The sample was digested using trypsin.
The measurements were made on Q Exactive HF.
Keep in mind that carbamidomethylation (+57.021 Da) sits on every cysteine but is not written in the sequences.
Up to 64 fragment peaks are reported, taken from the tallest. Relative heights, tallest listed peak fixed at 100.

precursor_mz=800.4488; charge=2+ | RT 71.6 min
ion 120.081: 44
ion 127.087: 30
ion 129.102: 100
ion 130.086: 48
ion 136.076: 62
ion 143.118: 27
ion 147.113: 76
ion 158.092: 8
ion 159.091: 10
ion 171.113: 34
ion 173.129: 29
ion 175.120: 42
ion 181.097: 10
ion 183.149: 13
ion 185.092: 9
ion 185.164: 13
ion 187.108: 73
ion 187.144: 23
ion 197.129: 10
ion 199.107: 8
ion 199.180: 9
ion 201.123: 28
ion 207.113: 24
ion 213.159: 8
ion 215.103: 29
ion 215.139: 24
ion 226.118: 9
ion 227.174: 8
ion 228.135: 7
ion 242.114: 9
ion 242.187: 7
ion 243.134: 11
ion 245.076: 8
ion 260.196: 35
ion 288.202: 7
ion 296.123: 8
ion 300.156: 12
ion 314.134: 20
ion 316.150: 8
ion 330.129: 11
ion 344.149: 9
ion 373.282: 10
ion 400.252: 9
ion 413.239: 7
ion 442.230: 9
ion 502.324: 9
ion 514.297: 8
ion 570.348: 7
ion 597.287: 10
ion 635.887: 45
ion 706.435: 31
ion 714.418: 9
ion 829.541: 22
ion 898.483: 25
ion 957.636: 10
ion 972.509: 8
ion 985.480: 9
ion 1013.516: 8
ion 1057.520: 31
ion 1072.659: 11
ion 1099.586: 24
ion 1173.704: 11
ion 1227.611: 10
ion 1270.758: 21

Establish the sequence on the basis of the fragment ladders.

The precursor sits at m/z 800.4488 with charge 2+, so the neutral mass is 1598.883 Da.

The y series goes from the C-terminus, and its starting value is water plus a proton (19.018):
y1 147.113: +128.095 = K
y2 260.196: +113.083 = L/I
y3 373.282: +113.086 = L/I
y4 502.324: +129.042 = E
y ion 829.541: +327.217 = a gap that this step does not resolve
y ion 957.636: +128.095 = K
y ion 1072.659: +115.023 = D
y ion 1173.704: +101.045 = T
y ion 1270.758: +97.054 = P
Remainder from the last y ion to MH+: 329.13 = a gap that this step does not resolve

b series, N-terminal end first, starting from the mass of a proton (1.007):
b2 215.103: +214.096 = a mass that would fit D + V
b3 330.129: +115.026 = D
b ion 985.480: +655.351 = a gap that this step does not resolve
b ion 1227.611: +242.131 = a mass that would fit E + L/I, or K + N
Last b ion to MH+ minus water: 354.27 = a gap that this step does not resolve

Given the precursor mass, the b ion at 985.480 and the y ion at 829.541 break bonds that are 214.12 apart: a mass that would fit L/I + T
Given the precursor mass, the b ion at 985.480 and the y ion at 502.324 break bonds that are 113.09 apart: L/I

Partial sequence: [gap 214.096]DPTDK[gap 214.12]LELLK. I and L are not distinguished.

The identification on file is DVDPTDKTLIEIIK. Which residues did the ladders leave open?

214.096 = DV (calculated 214.095)
214.12 = TL (calculated 214.132)
The peptide's calculated mass is 1598.877 Da.

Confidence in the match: very strong
Assignments: 129.102 [y1-H2O], 147.113 [y1], 187.108 [a2], 130.086 [y1-NH3], 635.887 [y11 2+], 260.196 [y2], 215.103 [b2], 829.541 [y7], 1270.758 [y11], 314.134 [internal DPT], 1072.659 [y9], 1173.704 [y10], 330.129 [b3], 957.636 [y8], 1227.611 [b11], 373.282 [y3], 442.230 [internal PTDK], 985.480 [b9], 502.324 [y4], 296.123 [internal DPT-H2O], 242.187 [y2-H2O]